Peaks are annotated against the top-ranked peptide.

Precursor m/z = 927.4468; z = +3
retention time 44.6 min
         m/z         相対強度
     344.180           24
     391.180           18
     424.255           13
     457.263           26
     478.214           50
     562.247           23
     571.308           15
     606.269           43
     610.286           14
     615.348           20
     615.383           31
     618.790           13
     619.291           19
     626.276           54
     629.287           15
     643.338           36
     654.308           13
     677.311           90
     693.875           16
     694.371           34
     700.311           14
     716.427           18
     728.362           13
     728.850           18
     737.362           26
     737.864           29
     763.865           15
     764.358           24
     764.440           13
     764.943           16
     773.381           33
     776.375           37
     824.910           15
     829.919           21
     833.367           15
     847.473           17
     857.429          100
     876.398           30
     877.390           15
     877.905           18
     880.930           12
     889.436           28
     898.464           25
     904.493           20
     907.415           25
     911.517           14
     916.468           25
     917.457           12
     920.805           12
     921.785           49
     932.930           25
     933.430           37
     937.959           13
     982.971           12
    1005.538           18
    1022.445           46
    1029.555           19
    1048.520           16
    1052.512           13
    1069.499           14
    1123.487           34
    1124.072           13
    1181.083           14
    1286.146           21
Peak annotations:
- y3 +EDK, 391.180
- y4 +S, 478.214
- y5 +Q, 606.269
- y6 +A, 677.311
- y7 +V, 776.375
- y8 +M, 907.415
- y9 +D, 1022.445
- y10 +T, 1123.487
- y10 2+, 562.247
- y11 2+ +L, 618.790
- y12 2+ +A, 654.308
- y17 2+, 932.930
- y20 2+ +SSV, 1069.499
- b3 +TLE, 344.180
- b4 +L, 457.263
- b5 +W, 643.338
- b8 +SSV, 916.468
- b9 +L, 1029.555
- b8-H2O, 898.464
- a5, 615.348
- y11 2+ iso1, 619.291
- y17 2+ iso1, 933.430
Ranking: {"TLELWSSVLSNNEALTDMVAQSEDK": "confident"}
PTMs: none
Elemental formula: C118H190N30O45S
Monoisotopic mass: 2779.3222 Da
Bonds covered: 15 of 24
Observed mass: 2779.319 Da

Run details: In terms of species, the sample is from Flavobacterium sp. F52. Whole-cell proteomics of Flavobacterium strains grown on xyloglucan versus glucose as sole carbon source to identify the machinery for xyloglucan utilisation. Triplicate cultures were compared by label-free quantification, revealing an induced polysaccharide utilisation locus (XyGUL). Sample conditions: strain: DSM2064 (UW101); material: whole cells; medium: minimal A medium with glucose. The digesting enzyme was trypsin. Measurements were performed with Orbitrap Fusion as the instrument.